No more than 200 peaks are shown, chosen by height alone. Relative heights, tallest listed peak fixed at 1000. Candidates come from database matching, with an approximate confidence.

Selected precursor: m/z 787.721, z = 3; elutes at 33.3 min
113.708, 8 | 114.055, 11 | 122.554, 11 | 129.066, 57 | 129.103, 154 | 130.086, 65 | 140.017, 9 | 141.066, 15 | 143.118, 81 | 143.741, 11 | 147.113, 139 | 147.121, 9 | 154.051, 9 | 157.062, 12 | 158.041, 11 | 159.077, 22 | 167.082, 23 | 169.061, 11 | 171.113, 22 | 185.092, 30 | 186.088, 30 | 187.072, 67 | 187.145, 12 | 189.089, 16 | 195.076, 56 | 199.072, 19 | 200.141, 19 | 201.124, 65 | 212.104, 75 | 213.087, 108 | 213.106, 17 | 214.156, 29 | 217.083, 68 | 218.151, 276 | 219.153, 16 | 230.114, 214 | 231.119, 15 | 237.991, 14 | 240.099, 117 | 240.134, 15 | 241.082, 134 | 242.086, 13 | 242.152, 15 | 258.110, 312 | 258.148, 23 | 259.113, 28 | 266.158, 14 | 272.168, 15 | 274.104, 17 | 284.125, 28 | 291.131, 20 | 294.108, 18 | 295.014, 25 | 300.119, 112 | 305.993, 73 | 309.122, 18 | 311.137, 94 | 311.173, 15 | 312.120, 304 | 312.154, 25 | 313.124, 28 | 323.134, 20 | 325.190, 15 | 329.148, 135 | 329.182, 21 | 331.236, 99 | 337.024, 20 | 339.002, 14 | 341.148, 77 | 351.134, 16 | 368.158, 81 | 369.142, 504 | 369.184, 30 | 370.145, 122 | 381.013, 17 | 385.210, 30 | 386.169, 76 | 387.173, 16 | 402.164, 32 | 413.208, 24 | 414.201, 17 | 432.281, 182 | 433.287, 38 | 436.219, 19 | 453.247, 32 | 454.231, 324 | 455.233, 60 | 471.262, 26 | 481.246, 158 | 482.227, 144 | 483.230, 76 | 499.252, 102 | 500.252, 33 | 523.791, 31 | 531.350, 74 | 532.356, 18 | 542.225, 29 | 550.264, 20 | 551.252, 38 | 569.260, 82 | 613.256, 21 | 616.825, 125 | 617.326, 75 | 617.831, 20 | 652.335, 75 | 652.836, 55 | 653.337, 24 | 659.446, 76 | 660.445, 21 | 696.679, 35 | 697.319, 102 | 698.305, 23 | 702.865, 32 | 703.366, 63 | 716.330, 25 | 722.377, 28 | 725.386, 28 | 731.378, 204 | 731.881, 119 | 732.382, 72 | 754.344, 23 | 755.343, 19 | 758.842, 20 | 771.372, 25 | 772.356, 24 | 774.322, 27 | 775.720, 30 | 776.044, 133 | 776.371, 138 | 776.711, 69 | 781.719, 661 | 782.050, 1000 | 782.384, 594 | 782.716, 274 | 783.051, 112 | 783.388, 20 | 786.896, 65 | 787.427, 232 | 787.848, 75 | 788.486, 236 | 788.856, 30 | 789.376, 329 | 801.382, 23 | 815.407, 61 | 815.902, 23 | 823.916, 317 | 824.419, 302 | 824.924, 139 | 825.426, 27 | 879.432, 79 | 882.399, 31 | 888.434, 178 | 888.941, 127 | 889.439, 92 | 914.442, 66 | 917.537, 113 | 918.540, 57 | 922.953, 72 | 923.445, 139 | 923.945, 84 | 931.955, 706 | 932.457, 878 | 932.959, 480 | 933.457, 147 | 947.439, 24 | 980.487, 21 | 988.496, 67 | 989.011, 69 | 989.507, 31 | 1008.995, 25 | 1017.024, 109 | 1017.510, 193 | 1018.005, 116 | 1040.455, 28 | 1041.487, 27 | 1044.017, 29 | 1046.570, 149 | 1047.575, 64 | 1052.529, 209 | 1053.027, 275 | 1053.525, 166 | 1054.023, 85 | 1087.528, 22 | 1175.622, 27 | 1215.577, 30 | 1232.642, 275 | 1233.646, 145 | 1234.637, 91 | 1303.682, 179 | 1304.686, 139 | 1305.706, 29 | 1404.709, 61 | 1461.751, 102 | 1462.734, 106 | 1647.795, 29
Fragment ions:
y1+ +K 147.113
y4+ +KKQ 531.350
y5+ +K 659.446
y7+ +EE 917.537
y8+ +E 1046.570
y8++ 523.791
y9+ +E 1175.622
y10+ +G 1232.642
y10++ 616.825
y11+ +A 1303.682
y11++ 652.335
y12+ +T 1404.709
y12++ 702.865
y13+ +G 1461.751
y13++ 731.378
y15++ +GQ 823.916
y16++ +E 888.434
y17++ +S 931.955
y18++ +I 988.496
y19++ +G 1017.024
y20++ +A 1052.529
b2+ +QE 258.110
b3+ +A 329.148
b4+ +G 386.169
b5+ +I 499.252
b8+ +SEG 772.356
b20++ 1044.017
y1-H2O+ 129.103
y1-NH3+ 130.086
y2-NH3+ 258.148
y13-H2O++ 722.377
y15-NH3++ 815.407
y16-H2O++ 879.432
y17-H2O++ 922.953
y17-NH3++ 923.445
b2-H2O+ 240.099
b2-NH3+ 241.082
b3-H2O+ 311.137
b3-NH3+ 312.120
b4-H2O+ 368.158
b4-NH3+ 369.142
b5-H2O+ 481.246
b5-NH3+ 482.227
b6-NH3+ 569.260
b7-H2O+ 697.319
b7-NH3+ 698.305
b8-H2O+ 754.344
b9-H2O+ 882.399
b11-H2O+ 1040.455
a2+ 230.114
precursor-H2O+++ 781.719
internal-AG 129.066
internal-GT-H2O 141.066
internal-GI-CO 143.118
internal-GT 159.077
internal-EG-H2O 169.061
internal-GI 171.113
internal-GQ 186.088
internal-EG 187.072
internal-IS 201.124
internal-SEG 274.104
internal-AGIS 329.182
internal-SEGQ 402.164
a2+ isotope 231.119
b2-NH3+ isotope 242.086
b2+ isotope 259.113
b3-NH3+ isotope 313.124
b4-NH3+ isotope 370.145
b4+ isotope 387.173
b5-NH3+ isotope 483.230
b5+ isotope 500.252
y4+ isotope 532.356
y10++ isotope 617.326
y10++ 2nd isotope 617.831
y11++ isotope 652.836
y11++ 2nd isotope 653.337
y5+ isotope 660.445
y13++ isotope 731.881
y13++ 2nd isotope 732.382
b8-H2O+ isotope 755.343
precursor-H2O+++ isotope 782.050
precursor-H2O+++ 2nd isotope 782.384
precursor-H2O+++ 3rd isotope 782.716
y15-NH3++ isotope 815.902
y15++ isotope 824.419
y15++ 2nd isotope 824.924
y15++ 3rd isotope 825.426
y16++ isotope 888.941
y16++ 2nd isotope 889.439
y7+ isotope 918.540
y17-NH3++ isotope 923.945
y17++ isotope 932.457
y17++ 2nd isotope 932.959
y17++ 3rd isotope 933.457
y8+ isotope 1047.575
y20++ isotope 1053.027
y20++ 2nd isotope 1053.525
y20++ 3rd isotope 1054.023
y10+ isotope 1233.646
y11+ isotope 1304.686
Plausible peptides:
1) QEAGISEGQGTAGEEEEKKKQK	confident
PTMs: none | Calculated mass: 2360.1456 Da | Matched intensity: 73% | Bond coverage: 18 of 21 | Species: Homo sapiens | Observed mass: 2360.141 Da

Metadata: The sample originates from Homo sapiens. Digested with trypsin. Spectra were acquired by HCD fragmentation.